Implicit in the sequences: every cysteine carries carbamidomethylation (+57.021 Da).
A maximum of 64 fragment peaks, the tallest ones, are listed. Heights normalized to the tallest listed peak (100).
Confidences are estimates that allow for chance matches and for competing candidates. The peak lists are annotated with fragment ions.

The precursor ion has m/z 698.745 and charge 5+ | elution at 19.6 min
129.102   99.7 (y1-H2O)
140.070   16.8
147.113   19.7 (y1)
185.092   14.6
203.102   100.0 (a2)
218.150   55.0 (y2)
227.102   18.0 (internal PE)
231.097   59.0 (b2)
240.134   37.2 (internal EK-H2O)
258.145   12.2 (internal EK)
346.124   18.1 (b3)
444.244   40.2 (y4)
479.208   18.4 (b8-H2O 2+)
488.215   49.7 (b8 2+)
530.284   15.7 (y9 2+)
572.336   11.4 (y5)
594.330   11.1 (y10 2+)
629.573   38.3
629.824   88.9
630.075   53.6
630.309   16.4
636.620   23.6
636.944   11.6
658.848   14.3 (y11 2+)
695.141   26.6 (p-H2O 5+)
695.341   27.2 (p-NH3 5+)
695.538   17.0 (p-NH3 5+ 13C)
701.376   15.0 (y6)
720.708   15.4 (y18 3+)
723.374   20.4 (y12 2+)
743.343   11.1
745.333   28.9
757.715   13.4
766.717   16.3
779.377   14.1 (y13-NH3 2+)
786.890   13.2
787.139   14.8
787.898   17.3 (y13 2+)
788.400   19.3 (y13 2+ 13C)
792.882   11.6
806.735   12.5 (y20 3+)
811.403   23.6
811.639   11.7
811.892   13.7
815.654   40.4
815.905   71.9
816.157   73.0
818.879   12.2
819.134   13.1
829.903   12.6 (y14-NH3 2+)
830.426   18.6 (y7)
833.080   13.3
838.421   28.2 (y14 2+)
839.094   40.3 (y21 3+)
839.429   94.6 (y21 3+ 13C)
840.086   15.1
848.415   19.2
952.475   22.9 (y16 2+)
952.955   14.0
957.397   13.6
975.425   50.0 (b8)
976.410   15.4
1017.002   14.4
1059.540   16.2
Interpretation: TEDEKEKDPEEKKEVTEEEKTKEEKPEAK
Conf.: 0.99
Modifications: none | Formula: C146H241N37O61 | Calculated monoisotopic mass: 3488.6894 Da | Explained intensity: 58% | Bond coverage: 18 of 28 | Species: Homo sapiens | Residues the ladder does not order: T1-E2, E4-D8, E14-V15, T21-K22, P26-E27

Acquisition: The sample was taken from Homo sapiens. Recorded for this sample: clinical group: histologically normal; time: adult; material: CD8+ T cells; extract: basic reversed-phase peptide fractionation; method: basic reversed-phase fractionation, LTQ Orbitrap Elite; fraction: 08. The protein sample was treated with trypsin for digestion. The fragments were produced by HCD.